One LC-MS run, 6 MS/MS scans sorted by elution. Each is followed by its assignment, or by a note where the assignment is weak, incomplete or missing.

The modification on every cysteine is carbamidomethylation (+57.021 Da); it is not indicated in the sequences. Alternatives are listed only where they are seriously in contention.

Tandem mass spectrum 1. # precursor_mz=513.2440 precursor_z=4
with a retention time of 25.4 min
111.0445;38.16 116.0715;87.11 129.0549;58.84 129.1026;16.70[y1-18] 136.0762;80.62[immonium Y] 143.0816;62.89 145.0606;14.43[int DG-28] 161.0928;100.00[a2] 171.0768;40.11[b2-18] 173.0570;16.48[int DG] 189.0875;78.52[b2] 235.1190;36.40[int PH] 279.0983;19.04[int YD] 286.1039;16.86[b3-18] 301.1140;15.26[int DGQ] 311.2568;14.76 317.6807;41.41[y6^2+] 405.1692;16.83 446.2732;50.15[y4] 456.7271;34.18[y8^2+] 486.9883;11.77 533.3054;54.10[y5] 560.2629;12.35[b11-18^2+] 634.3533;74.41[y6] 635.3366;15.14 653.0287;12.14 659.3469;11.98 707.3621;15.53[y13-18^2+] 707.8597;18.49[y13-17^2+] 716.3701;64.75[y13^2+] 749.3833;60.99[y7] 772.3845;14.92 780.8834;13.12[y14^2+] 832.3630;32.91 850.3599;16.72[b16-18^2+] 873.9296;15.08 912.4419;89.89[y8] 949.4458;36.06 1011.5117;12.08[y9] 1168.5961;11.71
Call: STDGQEPHSVVYDTSNGKK at M+1
Reliability: very likely, 90%
Protein's organism: Homo sapiens
Neutral mass: 2048.947 Da (M+1 peak)

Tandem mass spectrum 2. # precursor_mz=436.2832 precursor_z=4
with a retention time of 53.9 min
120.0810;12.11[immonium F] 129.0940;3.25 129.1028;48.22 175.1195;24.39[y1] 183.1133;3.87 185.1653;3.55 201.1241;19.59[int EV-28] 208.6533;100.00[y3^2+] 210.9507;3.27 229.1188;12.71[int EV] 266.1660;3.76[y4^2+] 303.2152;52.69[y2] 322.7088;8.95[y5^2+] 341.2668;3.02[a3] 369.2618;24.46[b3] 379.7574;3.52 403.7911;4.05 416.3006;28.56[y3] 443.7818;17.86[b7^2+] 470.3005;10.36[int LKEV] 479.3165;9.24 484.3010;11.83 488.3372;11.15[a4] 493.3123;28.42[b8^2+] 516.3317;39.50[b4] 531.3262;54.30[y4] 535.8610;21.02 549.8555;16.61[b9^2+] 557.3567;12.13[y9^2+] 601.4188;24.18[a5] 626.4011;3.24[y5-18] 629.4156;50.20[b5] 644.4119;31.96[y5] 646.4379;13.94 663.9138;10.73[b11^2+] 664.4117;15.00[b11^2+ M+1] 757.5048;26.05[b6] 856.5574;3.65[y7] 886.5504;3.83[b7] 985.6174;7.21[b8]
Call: RLVFLKEVLLDIKR
Reliability: near certain, 99%
Protein's organism: Homo sapiens
Neutral mass: 1741.104 Da

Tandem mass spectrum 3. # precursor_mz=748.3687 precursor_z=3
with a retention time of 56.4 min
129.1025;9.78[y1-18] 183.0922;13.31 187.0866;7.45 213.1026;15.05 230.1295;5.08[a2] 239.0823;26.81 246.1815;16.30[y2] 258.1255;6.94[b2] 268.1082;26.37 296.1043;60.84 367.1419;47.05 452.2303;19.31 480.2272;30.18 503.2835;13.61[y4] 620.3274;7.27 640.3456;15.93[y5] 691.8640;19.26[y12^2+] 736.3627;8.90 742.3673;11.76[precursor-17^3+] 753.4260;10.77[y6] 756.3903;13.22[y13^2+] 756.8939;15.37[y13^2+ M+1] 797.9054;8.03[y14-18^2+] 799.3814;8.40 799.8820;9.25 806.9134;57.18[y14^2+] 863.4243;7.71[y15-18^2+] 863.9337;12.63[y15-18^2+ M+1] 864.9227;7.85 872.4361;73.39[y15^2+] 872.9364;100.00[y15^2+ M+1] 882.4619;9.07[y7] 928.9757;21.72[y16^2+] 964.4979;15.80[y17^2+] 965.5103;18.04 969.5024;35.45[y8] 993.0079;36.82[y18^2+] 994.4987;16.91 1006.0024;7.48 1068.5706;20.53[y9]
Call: AWGAIMTEADKVSELHQEVK at M+1
Reliability: very likely, 90%
Protein's organism: Homo sapiens
Neutral mass: 2242.084 Da (M+1 peak)

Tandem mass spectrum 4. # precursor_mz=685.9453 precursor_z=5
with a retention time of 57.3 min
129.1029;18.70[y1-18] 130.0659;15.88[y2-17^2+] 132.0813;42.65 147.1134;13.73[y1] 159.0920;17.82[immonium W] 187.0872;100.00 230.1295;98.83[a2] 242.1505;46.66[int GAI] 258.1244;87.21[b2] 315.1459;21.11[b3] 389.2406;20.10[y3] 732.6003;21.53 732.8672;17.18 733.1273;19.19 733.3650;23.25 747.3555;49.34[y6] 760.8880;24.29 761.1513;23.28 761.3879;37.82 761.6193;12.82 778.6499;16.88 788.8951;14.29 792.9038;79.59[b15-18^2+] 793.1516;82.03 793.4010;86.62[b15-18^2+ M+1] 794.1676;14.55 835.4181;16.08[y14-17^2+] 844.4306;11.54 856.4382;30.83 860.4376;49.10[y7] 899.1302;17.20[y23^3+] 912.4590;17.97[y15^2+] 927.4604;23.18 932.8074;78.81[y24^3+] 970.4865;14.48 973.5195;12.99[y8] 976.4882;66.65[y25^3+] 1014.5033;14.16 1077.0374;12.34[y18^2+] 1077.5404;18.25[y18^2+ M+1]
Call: AWGAIMTEADKVSELHQEVKN[+0.9840]NLLNEDLEK
Reliability: long shot, 35%
Other contenders: AWGAIMTEADKVSELHQEVKNN[+0.9840]LLNEDLEK, long shot, 30%; AWGAIMTEADKVSELHQ[+0.9840]EVKNNLLNEDLEK, long shot, 25%
Protein's organism: Homo sapiens
Neutral mass: 3424.690 Da

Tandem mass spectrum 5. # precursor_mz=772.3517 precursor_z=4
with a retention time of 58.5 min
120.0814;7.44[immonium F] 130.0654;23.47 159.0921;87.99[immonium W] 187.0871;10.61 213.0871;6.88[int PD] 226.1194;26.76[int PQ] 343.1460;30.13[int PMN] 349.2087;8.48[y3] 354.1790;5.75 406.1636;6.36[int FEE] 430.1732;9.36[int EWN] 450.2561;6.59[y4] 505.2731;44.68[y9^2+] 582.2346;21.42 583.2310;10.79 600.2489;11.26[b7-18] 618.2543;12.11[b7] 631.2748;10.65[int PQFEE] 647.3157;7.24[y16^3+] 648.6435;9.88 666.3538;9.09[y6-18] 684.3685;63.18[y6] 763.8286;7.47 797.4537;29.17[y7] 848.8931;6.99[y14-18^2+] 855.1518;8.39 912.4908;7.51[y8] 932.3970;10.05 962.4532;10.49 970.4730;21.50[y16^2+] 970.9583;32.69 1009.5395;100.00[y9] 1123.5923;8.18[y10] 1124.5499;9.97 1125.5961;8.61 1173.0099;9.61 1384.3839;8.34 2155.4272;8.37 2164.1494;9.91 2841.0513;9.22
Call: STSGPGMPMNWPQFEEWNPDLPHTTTK at M+1
Reliability: likely, 75%
Other contenders: STSGPGMPMN[+0.9840]WPQFEEWNPDLPHTTTK, long shot, 5%
Neutral mass: 3085.378 Da (M+1 peak)

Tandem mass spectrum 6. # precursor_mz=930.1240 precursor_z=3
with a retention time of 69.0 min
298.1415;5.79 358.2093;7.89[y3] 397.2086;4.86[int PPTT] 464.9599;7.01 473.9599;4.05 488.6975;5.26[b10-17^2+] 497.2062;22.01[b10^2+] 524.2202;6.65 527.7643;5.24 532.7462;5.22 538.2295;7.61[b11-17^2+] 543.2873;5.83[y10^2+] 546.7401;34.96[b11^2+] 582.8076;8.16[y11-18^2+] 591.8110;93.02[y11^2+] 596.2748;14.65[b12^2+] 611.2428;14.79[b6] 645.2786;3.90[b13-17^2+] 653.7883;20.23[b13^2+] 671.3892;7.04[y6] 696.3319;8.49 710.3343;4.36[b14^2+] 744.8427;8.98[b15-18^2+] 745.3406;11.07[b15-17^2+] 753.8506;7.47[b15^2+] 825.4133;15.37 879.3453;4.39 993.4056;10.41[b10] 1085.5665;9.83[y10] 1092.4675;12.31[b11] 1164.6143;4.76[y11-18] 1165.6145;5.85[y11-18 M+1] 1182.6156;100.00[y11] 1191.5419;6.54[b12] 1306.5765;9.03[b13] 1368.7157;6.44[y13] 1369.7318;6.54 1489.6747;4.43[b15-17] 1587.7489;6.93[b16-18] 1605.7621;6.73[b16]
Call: AAHDESPGNNVVDISVPPTTDGQKPNK at M+1
Reliability: very likely, 90%
Protein's organism: Homo sapiens
Neutral mass: 2787.350 Da (M+1 peak)

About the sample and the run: The specimen is from Homo sapiens. The protease used was trypsin. Fragmentation = HCD.